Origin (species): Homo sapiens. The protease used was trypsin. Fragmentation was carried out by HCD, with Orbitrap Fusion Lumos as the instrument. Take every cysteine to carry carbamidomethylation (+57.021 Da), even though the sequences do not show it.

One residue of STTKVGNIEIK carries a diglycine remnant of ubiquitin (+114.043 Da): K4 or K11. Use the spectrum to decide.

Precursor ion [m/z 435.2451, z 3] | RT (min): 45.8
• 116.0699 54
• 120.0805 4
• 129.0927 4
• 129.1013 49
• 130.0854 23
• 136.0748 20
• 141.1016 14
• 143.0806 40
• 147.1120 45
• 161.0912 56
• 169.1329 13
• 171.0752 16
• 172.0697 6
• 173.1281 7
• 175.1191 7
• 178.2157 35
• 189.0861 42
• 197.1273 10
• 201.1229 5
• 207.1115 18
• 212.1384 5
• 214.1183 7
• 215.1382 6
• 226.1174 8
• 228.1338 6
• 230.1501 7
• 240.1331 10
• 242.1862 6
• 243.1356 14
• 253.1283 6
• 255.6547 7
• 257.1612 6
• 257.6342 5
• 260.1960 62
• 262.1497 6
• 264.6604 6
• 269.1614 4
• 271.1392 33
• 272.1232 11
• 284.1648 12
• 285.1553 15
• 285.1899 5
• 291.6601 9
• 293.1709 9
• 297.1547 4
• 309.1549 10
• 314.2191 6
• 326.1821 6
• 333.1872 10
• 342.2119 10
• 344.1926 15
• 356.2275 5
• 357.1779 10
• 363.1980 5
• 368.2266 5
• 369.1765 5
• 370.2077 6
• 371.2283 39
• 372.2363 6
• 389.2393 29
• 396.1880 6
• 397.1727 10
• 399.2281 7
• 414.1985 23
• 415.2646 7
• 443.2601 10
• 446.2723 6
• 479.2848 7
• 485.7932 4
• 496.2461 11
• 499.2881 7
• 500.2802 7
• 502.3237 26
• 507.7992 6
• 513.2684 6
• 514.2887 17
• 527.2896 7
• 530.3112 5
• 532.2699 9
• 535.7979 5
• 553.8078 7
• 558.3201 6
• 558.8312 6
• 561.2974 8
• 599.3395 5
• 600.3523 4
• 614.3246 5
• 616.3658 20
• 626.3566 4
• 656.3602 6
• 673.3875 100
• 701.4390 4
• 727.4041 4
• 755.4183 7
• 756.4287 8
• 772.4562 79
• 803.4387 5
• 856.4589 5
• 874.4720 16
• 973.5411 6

y2 at 260.1960, y6 at 673.3875 and y7 at 772.4562: consistent with K4, not with K11. Site: K4. Peptide: STTK(+114.04)VGNIEIK.

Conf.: 0.99
Ions assigned: [(147.1120, "y1"), (260.1960, "y2"), (389.2393, "y3"), (502.3237, "y4"), (616.3658, "y5"), (673.3875, "y6"), (772.4562, "y7"), (507.7992, "y8 2+"), (558.3201, "y9 2+"), (189.0861, "b2"), (532.2699, "b4"), (129.1013, "y1-H2O"), (130.0854, "y1-NH3"), (242.1862, "y2-H2O"), (371.2283, "y3-H2O"), (599.3395, "y5-NH3"), (656.3602, "y6-NH3"), (755.4183, "y7-NH3"), (499.2881, "y8-NH3 2+"), (171.0752, "b2-H2O"), (272.1232, "b3-H2O"), (257.6342, "b4-H2O 2+"), (161.0912, "a2"), (172.0697, "internal-GN"), (215.1382, "internal-IE-CO"), (228.1338, "internal-NI"), (243.1356, "internal-IE"), (271.1392, "internal-VGN"), (285.1553, "internal-GNI"), (314.2191, "internal-K(+114.04)V-CO"), (326.1821, "internal-TK(+114.04)-H2O"), (342.2119, "internal-K(+114.04)V"), (344.1926, "internal-TK(+114.04)"), (357.1779, "internal-NIE"), (414.1985, "internal-GNIE"), (443.2601, "internal-TK(+114.04)V"), (500.2802, "internal-TK(+114.04)VG")]